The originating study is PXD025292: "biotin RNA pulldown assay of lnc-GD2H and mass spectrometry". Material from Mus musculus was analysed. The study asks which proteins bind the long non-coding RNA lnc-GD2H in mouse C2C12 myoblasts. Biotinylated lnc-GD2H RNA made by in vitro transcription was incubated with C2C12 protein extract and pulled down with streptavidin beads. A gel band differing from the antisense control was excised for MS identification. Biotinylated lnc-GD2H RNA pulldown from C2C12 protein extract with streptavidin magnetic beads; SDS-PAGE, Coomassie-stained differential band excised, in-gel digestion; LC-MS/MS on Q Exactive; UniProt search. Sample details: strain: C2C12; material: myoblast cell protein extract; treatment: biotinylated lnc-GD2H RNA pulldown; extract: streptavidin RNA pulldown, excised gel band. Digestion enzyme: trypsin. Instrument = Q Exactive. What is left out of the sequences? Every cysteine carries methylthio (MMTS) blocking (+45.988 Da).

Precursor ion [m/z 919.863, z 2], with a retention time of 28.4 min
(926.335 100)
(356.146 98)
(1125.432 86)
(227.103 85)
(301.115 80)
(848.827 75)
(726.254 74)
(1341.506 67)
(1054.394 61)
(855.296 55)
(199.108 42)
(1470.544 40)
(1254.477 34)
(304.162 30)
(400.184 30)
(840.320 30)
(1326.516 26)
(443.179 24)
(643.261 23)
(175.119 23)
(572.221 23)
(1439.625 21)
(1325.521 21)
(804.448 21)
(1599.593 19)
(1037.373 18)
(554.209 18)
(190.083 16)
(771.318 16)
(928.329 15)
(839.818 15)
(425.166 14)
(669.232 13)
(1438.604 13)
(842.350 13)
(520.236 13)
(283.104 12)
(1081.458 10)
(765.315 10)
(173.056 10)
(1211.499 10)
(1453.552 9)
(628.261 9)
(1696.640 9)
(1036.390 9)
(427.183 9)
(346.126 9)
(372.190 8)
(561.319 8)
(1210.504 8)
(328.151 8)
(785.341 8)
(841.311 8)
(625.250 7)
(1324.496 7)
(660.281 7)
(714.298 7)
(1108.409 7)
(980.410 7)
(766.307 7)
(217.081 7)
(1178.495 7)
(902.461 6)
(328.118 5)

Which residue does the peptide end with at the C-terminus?
Arginine, written R.

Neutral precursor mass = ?
Neutral mass: 1837.711 Da; formula: (m/z − 1.00728) × 2.

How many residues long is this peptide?
17 residues long.

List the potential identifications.
  AAPEESEAQAEGCSEER (99%)

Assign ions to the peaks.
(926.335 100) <y_8>
(356.146 98) <int PEE>
(1125.432 86) <y_10>
(227.103 85) <int PE>
(301.115 80) <?>
(848.827 75) <y_15 2+>
(726.254 74) <y_6>
(1341.506 67) <y_12>
(1054.394 61) <y_9>
(855.296 55) <y_7>
(199.108 42) <int PE-CO>
(1470.544 40) <y_13>
(1254.477 34) <y_11>
(304.162 30) <y_2>
(400.184 30) <int EAQA>
(840.320 30) <y_15-NH3 2+>
(1326.516 26) <?>
(443.179 24) <int PEES>
(643.261 23) <int PEESEA>
(175.119 23) <y_1>
(572.221 23) <int PEESE>
(1439.625 21) <?>
(1325.521 21) <?>
(804.448 21) <?>
(1599.593 19) <y_14>
(1037.373 18) <y_9-NH3>
(554.209 18) <y_10-H2O 2+>
(190.083 16) <?>
(771.318 16) <?>
(928.329 15) <?>
(839.818 15) <y_15-H2O 2+>
(425.166 14) <?>
(669.232 13) <y_5>
(1438.604 13) <?>
(842.350 13) <?>
(520.236 13) <y_4>
(283.104 12) <?>
(1081.458 10) <?>
(765.315 10) <?>
(173.056 10) <?>
(1211.499 10) <?>
(1453.552 9) <?>
(628.261 9) <?>
(1696.640 9) <y_15>
(1036.390 9) <y_9-H2O>
(427.183 9) <int APEE>
(346.126 9) <int EES>
(372.190 8) <?>
(561.319 8) <?>
(1210.504 8) <?>
(328.151 8) <?>
(785.341 8) <?>
(841.311 8) <?>
(625.250 7) <?>
(1324.496 7) <?>
(660.281 7) <?>
(714.298 7) <b_7>
(1108.409 7) <y_10-NH3>
(980.410 7) <?>
(766.307 7) <?>
(217.081 7) <int ES>
(1178.495 7) <?>
(902.461 6) <?>
(328.118 5) <?>

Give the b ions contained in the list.
b7.

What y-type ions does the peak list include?
y1, y2, y4, y5, y6, y7, y8, y9, y10, y11, y12, y13, y14 and y15.

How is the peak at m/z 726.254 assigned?
The peak at m/z 726.254 belongs to y_6, i.e. the last 6 residues (GCSEER), charge 1+.

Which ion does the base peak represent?
m/z 926.335 = y_8; the last 8 residues (AEGCSEER), charge 1+.